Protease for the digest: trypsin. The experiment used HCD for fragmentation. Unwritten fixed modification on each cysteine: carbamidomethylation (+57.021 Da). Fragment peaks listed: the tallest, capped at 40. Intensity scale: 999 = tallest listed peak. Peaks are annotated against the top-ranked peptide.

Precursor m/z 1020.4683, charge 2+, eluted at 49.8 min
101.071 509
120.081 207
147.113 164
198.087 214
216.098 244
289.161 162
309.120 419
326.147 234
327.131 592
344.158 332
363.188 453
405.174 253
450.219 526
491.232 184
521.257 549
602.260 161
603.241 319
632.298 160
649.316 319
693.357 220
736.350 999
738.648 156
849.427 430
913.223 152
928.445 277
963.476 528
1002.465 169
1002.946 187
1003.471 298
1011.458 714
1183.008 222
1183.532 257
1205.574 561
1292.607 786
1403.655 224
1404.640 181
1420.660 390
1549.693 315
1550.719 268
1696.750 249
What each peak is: 147.113 is y1+, 363.188 is y3+, 450.219 is y4+, 521.257 is y5+, 649.316 is y6+, 736.350 is y7+, 849.427 is y8+, 963.476 is y9+, 1205.574 is y11+, 1292.607 is y12+, 1420.660 is y13+, 1549.693 is y14+, 216.098 is b2+, 344.158 is b3+, 1403.655 is y13-NH3+, 198.087 is b2-H2O+, 326.147 is b3-H2O+, 327.131 is b3-NH3+, 602.260 is b5-H2O+, 603.241 is b5-NH3+, 101.071 is a1+, 1011.458 is precursor-H2O++, 405.174 is int QFE, 120.081 is F immonium
Sequences that fit:
* QSQFEQSNQNLSQASSEK (secure, 99%)
Molecular formula: C82H130N26O35
Error: +1.4 ppm
Bonds covered: 14 of 17
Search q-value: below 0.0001
Order not fixed by the main ion series: Q1-S2, N8-Q9, S16-E17